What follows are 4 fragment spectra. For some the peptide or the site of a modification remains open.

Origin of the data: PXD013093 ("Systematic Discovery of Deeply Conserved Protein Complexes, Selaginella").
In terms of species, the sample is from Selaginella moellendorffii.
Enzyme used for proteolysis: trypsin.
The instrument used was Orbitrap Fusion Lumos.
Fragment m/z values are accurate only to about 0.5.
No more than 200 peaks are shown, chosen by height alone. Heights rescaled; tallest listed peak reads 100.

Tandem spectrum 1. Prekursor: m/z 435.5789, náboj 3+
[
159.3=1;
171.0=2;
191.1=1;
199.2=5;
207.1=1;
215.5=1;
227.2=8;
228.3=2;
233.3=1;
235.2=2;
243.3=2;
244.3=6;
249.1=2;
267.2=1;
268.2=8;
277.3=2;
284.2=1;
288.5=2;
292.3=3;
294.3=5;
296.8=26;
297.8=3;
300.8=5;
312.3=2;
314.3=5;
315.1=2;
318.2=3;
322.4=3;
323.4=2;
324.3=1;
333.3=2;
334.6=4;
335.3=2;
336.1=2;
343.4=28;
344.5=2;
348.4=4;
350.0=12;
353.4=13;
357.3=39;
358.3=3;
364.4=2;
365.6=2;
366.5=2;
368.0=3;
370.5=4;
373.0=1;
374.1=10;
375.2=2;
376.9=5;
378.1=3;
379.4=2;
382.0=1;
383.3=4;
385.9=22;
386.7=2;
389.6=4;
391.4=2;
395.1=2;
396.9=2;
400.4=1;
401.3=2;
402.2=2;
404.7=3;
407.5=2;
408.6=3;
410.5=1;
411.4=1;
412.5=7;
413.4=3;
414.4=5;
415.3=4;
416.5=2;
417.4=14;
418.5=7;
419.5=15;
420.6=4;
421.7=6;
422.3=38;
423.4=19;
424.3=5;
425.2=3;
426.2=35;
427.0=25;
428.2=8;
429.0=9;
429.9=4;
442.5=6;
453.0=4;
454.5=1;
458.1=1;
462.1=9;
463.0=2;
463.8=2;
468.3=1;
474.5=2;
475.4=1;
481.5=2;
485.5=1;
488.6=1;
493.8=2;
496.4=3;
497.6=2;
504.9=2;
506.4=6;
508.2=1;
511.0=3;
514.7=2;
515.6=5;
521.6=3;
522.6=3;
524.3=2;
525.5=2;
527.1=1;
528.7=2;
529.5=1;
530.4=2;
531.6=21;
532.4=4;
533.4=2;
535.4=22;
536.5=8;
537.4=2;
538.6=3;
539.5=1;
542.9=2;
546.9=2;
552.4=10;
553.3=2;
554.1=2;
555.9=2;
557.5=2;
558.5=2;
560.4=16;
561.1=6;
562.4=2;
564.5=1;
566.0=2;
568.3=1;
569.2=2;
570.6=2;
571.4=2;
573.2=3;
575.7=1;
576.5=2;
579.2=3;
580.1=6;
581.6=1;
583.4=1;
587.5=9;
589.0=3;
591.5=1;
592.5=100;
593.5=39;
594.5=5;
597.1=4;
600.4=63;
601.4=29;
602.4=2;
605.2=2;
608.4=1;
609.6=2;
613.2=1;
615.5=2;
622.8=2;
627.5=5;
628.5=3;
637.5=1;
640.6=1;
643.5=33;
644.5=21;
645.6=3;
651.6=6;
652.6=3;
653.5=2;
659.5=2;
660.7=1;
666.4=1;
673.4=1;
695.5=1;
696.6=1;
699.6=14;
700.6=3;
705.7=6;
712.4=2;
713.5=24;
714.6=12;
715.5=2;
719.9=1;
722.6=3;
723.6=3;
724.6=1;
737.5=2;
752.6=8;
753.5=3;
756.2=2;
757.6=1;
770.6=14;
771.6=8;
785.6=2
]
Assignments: 294.3 -> y2 +FK, 422.3 -> y3 +Q, 535.4 -> y4 +I, 592.5 -> y5 +G, 296.8 -> y5++, 353.4 -> y6++ +L, 600.4 -> b5, 713.5 -> b6 +L, 357.3 -> b6++, 770.6 -> b7 +G, 385.9 -> b7++, 536.5 -> y4 13C, 593.5 -> y5 13C, 601.4 -> b5 13C, 714.6 -> b6 13C, 771.6 -> b7 13C
Candidate peptides:
1. KLQDDLGIQFK [leaning, 65%]
2. KLQDDLGLQFK [doubtful, 30%]
I/L variants: identical fragment masses.

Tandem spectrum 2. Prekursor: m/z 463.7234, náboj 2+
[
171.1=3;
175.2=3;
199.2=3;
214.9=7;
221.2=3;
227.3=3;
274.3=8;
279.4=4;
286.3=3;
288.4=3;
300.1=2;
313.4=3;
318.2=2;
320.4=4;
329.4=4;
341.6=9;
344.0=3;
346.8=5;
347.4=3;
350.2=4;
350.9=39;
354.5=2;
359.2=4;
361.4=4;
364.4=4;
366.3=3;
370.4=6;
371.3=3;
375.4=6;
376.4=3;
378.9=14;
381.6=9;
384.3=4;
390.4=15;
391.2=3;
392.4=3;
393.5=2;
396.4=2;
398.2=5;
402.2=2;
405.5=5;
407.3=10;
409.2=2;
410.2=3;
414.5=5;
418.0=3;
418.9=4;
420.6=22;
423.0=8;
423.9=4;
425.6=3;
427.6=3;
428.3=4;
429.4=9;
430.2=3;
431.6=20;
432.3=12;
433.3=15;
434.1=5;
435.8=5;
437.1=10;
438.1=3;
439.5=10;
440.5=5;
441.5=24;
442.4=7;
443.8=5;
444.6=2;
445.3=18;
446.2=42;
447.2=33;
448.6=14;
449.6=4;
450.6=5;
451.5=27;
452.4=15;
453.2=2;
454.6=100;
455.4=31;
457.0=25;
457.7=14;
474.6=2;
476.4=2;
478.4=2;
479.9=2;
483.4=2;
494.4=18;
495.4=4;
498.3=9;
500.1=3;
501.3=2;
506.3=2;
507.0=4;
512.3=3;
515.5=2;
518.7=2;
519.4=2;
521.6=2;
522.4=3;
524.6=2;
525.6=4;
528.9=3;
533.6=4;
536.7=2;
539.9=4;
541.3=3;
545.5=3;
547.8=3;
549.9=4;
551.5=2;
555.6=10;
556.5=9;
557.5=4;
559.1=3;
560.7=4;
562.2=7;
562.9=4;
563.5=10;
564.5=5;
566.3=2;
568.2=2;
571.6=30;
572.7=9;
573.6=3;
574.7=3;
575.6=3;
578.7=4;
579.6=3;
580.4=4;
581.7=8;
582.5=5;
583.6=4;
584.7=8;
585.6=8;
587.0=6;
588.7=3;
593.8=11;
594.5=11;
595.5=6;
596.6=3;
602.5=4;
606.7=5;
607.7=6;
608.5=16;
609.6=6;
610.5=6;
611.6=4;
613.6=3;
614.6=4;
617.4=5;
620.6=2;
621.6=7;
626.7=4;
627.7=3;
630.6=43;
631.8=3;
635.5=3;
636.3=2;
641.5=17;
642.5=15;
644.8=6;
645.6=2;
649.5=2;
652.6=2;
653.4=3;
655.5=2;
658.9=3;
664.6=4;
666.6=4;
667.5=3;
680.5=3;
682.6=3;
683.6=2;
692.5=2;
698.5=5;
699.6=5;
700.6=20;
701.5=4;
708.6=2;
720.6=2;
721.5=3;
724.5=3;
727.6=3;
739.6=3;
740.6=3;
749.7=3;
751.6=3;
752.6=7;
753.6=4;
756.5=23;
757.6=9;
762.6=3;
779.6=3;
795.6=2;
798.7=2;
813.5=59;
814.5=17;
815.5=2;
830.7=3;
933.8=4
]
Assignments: 494.4 -> y4, 641.5 -> y5 +M(ox), 756.5 -> y6 +D, 378.9 -> y6++, 813.5 -> y7 +G, 407.3 -> y7++, 286.3 -> b3 +IGD, 433.3 -> b4 +M(ox), 653.4 -> b6 +GY, 454.6 -> precursor-H2O++, 434.1 -> b4 13C, 495.4 -> y4 13C, 757.6 -> y6 13C, 814.5 -> y7 13C
Candidate peptides:
1. IGDM(ox)GYVR [confident, 99%]
Chemical formula: C39H63N11O13S

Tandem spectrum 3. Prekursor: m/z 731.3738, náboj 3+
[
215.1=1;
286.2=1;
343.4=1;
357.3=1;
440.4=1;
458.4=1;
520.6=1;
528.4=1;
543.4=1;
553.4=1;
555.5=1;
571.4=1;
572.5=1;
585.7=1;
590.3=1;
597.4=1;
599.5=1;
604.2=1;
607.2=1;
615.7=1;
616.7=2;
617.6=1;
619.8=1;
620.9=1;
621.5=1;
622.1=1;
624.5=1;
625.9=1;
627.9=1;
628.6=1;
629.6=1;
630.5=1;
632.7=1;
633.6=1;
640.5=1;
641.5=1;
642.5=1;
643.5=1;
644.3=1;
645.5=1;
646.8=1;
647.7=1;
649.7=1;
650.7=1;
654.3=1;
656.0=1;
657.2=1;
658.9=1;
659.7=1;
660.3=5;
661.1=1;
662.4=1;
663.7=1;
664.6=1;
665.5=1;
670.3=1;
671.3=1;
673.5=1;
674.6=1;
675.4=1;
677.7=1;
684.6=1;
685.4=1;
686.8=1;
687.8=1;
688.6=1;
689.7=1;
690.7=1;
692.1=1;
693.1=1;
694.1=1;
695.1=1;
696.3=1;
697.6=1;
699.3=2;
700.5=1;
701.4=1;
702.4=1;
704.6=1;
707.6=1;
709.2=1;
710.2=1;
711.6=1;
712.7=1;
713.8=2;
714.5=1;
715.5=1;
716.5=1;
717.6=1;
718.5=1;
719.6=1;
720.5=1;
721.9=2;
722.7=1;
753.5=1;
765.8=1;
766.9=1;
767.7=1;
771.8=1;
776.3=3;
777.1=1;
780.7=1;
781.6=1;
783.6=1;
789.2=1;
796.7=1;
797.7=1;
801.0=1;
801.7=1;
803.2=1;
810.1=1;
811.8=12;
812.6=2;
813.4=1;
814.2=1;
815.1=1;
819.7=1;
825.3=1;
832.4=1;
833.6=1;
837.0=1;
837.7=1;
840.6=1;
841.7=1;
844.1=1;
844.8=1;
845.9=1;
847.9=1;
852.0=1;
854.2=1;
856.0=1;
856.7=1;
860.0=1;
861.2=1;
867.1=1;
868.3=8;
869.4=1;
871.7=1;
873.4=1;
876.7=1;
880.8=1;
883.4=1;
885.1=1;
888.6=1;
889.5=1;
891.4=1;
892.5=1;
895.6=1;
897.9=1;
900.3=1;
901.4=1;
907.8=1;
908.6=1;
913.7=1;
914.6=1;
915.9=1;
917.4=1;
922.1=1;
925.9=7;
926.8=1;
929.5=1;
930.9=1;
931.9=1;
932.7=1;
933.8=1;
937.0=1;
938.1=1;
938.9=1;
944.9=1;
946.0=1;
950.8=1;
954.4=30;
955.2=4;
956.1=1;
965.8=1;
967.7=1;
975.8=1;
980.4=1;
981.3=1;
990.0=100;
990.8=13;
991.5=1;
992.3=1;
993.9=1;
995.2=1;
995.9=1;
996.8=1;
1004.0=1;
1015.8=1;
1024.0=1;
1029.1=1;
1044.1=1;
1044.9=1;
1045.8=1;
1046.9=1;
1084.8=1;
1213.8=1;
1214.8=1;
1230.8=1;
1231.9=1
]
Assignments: 776.3 -> y13++, 811.8 -> y14++ +A, 868.3 -> y15++ +I, 925.9 -> y16++ +D, 954.4 -> y17++ +G, 990.0 -> y18++ +A, 660.3 -> y18+++
Candidate peptides:
1. DVAGDIAEEVSLIDQFTNKK [fairly confident, 90%]
Chemical formula: C95H154N24O35

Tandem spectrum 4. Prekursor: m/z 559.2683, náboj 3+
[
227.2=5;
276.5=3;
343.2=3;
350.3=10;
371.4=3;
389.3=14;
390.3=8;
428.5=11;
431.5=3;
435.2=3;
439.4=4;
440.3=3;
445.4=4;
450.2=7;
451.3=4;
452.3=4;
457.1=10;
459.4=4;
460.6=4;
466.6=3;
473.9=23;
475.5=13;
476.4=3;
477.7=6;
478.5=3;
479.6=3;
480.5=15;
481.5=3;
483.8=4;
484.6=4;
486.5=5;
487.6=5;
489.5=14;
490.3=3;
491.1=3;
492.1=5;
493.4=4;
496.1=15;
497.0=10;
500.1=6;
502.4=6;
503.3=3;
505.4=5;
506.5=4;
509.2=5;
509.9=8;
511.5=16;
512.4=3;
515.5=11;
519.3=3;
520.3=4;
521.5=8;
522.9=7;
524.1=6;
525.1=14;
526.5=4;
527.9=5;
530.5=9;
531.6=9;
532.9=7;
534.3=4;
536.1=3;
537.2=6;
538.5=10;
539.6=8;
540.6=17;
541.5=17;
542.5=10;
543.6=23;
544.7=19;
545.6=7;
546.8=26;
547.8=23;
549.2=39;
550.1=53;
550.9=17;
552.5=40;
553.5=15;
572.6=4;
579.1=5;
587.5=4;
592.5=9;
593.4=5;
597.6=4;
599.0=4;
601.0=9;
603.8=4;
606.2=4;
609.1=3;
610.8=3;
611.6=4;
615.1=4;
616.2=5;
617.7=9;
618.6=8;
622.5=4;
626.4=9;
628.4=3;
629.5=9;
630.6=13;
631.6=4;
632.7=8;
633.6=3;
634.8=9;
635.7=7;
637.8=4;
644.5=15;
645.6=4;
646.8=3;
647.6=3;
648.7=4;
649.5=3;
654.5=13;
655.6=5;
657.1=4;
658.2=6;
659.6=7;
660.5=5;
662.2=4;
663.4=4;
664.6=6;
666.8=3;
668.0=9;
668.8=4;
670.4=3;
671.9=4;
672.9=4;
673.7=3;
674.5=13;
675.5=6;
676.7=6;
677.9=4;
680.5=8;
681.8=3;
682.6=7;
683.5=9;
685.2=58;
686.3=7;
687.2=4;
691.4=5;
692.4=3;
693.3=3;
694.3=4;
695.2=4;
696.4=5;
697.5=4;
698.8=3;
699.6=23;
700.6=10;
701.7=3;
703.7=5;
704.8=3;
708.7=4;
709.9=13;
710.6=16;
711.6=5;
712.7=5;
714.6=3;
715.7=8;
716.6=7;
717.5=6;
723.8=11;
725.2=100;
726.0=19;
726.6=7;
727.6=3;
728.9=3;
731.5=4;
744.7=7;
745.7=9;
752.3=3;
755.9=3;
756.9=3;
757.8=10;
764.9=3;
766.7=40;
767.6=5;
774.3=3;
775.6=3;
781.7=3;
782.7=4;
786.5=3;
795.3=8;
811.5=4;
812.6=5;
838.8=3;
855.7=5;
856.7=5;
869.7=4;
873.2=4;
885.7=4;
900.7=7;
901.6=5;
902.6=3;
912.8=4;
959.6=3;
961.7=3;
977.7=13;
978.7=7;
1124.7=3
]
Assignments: 389.3 -> y3 +VDR, 552.5 -> y4 +Y, 699.6 -> y5 +F, 869.7 -> y7 +GL, 634.8 -> y10++ +NHF, 685.2 -> y11++ +T, 766.7 -> y12++ +Y, 977.7 -> b9, 489.5 -> b9++, 1124.7 -> b10 +F, 644.5 -> b11++ +Y, 480.5 -> b9-H2O++, 553.5 -> y4 13C, 700.6 -> y5 13C, 978.7 -> b9 13C
Candidate peptides:
1. SGYTNHFGLFYVDR [confident, 99%]
Chemical formula: C78H106N20O22